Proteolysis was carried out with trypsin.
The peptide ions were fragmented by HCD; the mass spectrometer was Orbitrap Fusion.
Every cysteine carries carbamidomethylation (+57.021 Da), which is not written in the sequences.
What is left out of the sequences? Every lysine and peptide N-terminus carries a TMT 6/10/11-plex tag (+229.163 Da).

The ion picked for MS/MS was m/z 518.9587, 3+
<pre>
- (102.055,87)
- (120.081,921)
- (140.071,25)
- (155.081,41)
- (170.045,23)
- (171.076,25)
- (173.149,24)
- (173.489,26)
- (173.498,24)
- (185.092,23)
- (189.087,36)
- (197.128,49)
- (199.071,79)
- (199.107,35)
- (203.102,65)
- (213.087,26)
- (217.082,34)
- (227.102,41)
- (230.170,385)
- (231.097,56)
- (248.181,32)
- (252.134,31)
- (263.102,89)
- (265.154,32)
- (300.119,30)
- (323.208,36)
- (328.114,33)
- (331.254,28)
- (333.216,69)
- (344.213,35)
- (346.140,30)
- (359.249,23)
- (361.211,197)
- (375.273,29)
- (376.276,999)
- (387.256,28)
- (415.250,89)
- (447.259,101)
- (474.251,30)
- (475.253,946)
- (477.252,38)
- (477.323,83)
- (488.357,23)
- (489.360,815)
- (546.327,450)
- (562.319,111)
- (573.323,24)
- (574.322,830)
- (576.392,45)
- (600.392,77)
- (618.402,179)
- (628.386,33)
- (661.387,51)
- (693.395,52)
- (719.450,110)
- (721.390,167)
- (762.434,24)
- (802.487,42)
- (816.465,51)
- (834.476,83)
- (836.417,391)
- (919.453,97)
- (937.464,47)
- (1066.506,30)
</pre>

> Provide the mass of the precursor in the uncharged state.
Taking the proton mass 1.00728 off the m/z and then multiplying by 3 gives 1553.854 Da.

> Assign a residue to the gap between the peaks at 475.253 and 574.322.
The gap is 99.069, which matches valine (V), residue mass 99.068.

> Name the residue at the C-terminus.
Lysine [K].

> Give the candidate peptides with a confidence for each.
MNVFDTELK
P(correct): 99%

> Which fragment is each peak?
y1 +K = 376.276; y2 +L = 489.360; y3 +E = 618.402; y4 +T = 719.450; y5 +D = 834.476; b1 +M = 361.211; b2 +N = 475.253; b3 +V = 574.322; b4 +F = 721.390; b5 +D = 836.417; b6 +T = 937.464; b7 +E = 1066.506; y1-NH3 = 359.249; y3-H2O = 600.392; y5-H2O = 816.465; b6-H2O = 919.453; a1 = 333.216; a2 = 447.259; a3 = 546.327; a4 = 693.395; int. DT-CO = 189.087; int. DT-H2O = 199.071; int. TE-CO = 203.102; int. TE-H2O = 213.087; int. DT = 217.082; int. TE = 231.097; int. FD = 263.102; Imm-E = 102.055; Imm-F = 120.081; tag ion = 230.170

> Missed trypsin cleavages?
Missed sites: 0.

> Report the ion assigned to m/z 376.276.
m/z 376.276 is due to y1, that is, the last residue (K), charge 1+.

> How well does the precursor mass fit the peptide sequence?
The calculated m/z equals 518.9582; accordingly, the error equals +0.9 ppm.

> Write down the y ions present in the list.
y1, y2, y3, y4 and y5.